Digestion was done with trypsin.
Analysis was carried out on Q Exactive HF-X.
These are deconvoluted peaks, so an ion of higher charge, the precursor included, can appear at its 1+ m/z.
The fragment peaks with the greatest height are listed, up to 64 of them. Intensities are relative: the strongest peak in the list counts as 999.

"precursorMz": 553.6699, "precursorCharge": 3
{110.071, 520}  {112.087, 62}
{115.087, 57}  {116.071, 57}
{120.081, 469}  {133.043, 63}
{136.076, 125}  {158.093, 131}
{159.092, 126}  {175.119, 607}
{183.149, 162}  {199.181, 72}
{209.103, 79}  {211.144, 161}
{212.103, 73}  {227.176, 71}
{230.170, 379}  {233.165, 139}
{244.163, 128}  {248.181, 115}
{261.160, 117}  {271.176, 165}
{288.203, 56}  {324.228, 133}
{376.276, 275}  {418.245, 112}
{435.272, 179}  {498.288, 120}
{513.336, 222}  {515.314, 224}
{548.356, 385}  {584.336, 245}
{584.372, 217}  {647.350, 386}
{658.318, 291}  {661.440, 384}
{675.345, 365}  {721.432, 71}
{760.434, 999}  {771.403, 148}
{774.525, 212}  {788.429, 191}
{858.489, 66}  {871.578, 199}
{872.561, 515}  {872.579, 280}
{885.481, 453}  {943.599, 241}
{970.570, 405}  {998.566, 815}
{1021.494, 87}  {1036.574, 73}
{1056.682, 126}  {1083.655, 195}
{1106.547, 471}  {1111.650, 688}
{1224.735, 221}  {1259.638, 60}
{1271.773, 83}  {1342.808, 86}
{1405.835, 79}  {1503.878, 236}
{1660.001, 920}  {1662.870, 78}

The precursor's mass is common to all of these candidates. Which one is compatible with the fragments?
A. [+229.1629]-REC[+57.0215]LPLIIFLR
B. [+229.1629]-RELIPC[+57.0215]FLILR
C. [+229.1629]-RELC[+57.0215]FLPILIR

Pick A, [+229.1629]-REC[+57.0215]LPLIIFLR.

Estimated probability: 0.99
Assignments: 175.12 y1; 288.20 y2; 435.27 y3; 548.36 y4; 661.44 y5; 774.53 y6; 871.58 y7; 515.31 b2; 675.35 b3; 788.43 b4; 885.48 b5; 998.57 b6; 1111.65 b7; 1224.74 b8; 158.09 y1-17; 271.18 y2-17; 418.25 y3-17; 498.29 b2-17; 658.32 b3-17; 771.40 b4-17; 647.35 a3; 760.43 a4; 970.57 a6; 1083.66 a7; 183.15 int LP-28; 199.18 int LI-28; 211.14 int LP; 227.18 int LI; 233.17 int IF-28; 261.16 int IF; 324.23 int LPL; 112.09 imm(R-17); 120.08 imm(F); 133.04 imm(C(cam)); 230.17 tag ion